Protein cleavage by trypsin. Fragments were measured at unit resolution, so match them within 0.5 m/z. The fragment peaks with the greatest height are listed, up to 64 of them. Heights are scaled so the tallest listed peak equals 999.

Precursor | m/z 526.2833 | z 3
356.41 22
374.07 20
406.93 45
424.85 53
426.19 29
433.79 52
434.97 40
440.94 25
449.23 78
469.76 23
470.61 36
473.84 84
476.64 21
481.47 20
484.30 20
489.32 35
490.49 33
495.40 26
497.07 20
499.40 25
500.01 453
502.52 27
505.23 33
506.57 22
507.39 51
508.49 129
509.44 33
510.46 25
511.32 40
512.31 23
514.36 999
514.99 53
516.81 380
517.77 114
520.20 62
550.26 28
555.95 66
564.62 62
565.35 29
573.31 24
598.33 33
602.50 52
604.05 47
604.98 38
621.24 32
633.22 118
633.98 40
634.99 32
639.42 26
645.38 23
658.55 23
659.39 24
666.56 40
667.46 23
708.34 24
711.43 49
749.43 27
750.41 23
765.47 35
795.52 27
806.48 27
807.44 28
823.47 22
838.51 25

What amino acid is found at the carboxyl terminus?
Lysine, i.e. K.

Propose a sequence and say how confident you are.
1) NKLELLTGSTAGNMK [almost certain, 99%]

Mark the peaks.
mz,ion
449.23,y4
598.33,b5
621.24,y6
708.34,y7
711.43,b6